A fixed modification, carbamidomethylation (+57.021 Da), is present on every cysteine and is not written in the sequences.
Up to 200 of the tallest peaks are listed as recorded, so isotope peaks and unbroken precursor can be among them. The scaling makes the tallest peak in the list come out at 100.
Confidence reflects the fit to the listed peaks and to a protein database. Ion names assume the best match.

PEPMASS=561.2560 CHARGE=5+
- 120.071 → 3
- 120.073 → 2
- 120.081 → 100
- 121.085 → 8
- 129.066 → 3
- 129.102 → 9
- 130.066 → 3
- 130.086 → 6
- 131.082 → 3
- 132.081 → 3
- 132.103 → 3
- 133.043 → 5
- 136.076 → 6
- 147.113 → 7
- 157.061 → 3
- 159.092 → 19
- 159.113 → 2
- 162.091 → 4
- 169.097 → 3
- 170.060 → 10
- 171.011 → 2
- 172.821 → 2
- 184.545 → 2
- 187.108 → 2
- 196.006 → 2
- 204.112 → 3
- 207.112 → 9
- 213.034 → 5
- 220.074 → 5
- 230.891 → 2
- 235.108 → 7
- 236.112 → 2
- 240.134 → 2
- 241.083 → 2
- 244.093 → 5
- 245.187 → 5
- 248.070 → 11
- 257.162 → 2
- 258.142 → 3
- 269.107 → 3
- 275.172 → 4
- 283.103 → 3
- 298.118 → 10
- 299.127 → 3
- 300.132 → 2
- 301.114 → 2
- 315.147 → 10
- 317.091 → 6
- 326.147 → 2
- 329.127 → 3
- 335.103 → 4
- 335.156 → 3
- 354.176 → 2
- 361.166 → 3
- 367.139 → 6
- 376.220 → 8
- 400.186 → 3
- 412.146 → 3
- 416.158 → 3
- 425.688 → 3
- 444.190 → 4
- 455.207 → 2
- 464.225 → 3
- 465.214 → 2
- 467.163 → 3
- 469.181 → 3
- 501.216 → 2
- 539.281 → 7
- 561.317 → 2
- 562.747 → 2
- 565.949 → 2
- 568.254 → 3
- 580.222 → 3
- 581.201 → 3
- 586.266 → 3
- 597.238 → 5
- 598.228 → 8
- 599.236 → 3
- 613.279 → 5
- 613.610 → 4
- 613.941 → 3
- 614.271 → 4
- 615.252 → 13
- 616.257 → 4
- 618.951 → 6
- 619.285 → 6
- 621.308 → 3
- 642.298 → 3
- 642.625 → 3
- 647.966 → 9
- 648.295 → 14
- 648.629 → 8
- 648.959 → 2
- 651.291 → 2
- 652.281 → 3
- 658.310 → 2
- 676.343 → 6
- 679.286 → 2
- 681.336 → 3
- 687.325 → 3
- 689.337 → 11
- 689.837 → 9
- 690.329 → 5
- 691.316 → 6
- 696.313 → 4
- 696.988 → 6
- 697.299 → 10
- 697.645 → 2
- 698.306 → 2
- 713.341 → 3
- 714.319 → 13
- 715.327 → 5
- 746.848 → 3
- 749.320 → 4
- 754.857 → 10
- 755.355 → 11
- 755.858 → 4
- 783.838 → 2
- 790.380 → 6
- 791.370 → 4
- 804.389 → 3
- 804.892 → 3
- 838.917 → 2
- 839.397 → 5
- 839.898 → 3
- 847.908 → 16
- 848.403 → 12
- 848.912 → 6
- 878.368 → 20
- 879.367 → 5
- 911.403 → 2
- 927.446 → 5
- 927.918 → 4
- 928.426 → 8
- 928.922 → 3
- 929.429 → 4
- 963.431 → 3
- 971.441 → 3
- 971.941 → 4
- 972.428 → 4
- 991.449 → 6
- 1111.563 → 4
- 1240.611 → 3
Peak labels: Imm-F 120.081, Imm-F isotope 121.085, y(1)-H2O 129.102, y(1)-NH3 130.086, Imm-C(cam) 133.043, Imm-Y 136.076, y(1) 147.113, Imm-W 159.092, int. SV-CO 159.113, int. SV-H2O 169.097, int. SV 187.108, int. FS-CO 207.112, int. SC-CO 220.074, int. FS 235.108, int. FS isotope 236.112, int. SC 248.070, y(2)-H2O 257.162, y(2)-NH3 258.142, int. MH 269.107, y(2) 275.172, int. EGN-H2O 283.103, b(2)-NH3 298.118, int. EGN 301.114, b(2) 315.147, int. SCS-H2O 317.091, int. SCS 335.103, y(3) 376.220, int. EGNV 400.186, b(3) 444.190, int. SVMH 455.207, y(7)++ 464.225, b(4) 501.216, y(4) 539.281, b(5)-H2O 597.238, b(5)-NH3 598.228, b(5)-NH3 isotope 599.236, b(5) 615.252, b(5) isotope 616.257, y(15)+++ 618.951, y(15)+++ isotope 619.285, y(16)+++ 647.966, y(16)+++ isotope 648.295, y(16)+++ 2nd isotope 648.629, y(16)+++ 3rd isotope 648.959, y(5) 676.343, y(11)++ 689.337, y(11)++ isotope 689.837, b(6)-H2O 696.313, y(17)+++ 696.988, b(6)-NH3 697.299, b(6)-NH3 isotope 698.306, b(6) 714.319, b(6) isotope 715.327, y(12)++ 754.857, y(12)++ isotope 755.355, y(12)++ 2nd isotope 755.858, y(6) 790.380, y(13)++ 804.389, y(13)++ isotope 804.892, y(14)-NH3++ 839.397, y(14)-NH3++ isotope 839.898, y(14)++ 847.908, y(14)++ isotope 848.403, y(14)++ 2nd isotope 848.912, y(7) 927.446, y(15)++ 927.918, y(15)++ isotope 928.426, y(15)++ 2nd isotope 928.922, y(15)++ 3rd isotope 929.429, y(16)++ 971.441, y(16)++ isotope 971.941, y(9) 1111.563, y(10) 1240.611
Candidates:
1. WQEGNVFSCSVMHEALHNHYTQK - near certain
Mods: only the fixed ones | Chemical formula: C122H176N36O37S2 | Calculated mass: 2801.2439 Da | Precursor error: -0.1 ppm | Matched intensity: 69% | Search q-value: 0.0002 | Source protein: Immunoglobulin heavy constant gamma 4 (IGHG4, P01861) | Taxon: Homo sapiens | Neutral mass: 2801.244 Da

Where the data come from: Organism(s): Homo sapiens. Sample conditions: material: serum; clinical group: HLA-conferred type 1 diabetes risk; time: time of delivery. Protease for the digest: trypsin. Fragment spectra were generated by HCD and measured on Q Exactive HF.